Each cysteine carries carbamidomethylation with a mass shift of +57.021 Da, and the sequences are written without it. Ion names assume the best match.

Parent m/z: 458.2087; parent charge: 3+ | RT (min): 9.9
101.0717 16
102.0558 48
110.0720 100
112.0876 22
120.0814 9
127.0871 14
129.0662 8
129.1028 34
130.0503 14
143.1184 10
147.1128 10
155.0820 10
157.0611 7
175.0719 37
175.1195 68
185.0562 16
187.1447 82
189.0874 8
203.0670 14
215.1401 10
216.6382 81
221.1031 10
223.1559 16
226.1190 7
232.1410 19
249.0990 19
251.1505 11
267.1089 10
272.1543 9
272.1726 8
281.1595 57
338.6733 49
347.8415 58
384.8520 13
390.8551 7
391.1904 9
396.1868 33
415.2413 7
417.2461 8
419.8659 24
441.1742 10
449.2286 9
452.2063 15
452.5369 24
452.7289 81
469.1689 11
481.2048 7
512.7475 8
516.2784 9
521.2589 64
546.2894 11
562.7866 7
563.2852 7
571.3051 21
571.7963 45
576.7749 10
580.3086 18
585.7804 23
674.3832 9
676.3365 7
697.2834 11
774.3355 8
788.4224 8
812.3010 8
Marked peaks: 175.1195 [y1]; 216.6382 [y3(2+)]; 281.1595 [y4(2+)]; 676.3365 [y5]; 338.6733 [y5(2+)]; 396.1868 [y6(2+)]; 452.7289 [y7(2+)]; 521.2589 [y8(2+)]; 347.8415 [y8(3+)]; 585.7804 [y9(2+)]; 390.8551 [y9(3+)]; 419.8659 [y10(3+)]; 203.0670 [b2]; 469.1689 [b4]; 697.2834 [b6]; 812.3010 [b7]; 415.2413 [y3-17]; 272.1543 [y4-18(2+)]; 774.3355 [y6-17]; 512.7475 [y8-17(2+)]; 576.7749 [y9-18(2+)]; 185.0562 [b2-18]; 175.0719 [a2]; 441.1742 [a4]; 452.2063 [precursor-18(3+)]; 452.5369 [precursor-17(3+)]; 223.1559 [internal HI-28]; 249.0990 [internal EH-18]; 251.1505 [internal HI]; 267.1089 [internal EH]; 481.2048 [internal HIDD]; 102.0558 [E immonium]; 110.0720 [H immonium]; 112.0876 [R-17 immonium]; 391.1904 [y9(3+) M+1]
Best candidate: DSEHIDDETRR (99%)
Calculated mass: 1371.6015 Da
Error: +2.0 ppm
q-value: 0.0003
Source protein: Epiplakin (EPPK1, P58107)
Residues: 2091-2101
Protein's organism: Homo sapiens
Order not fixed by the main ion series: T9-R10

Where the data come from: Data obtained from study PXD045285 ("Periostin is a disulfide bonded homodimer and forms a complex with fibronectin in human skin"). The biological material was derived from Homo sapiens. The sample: material: skin; fraction: upper gel band. The sample was digested using trypsin. Measured on Orbitrap Eclipse (HCD).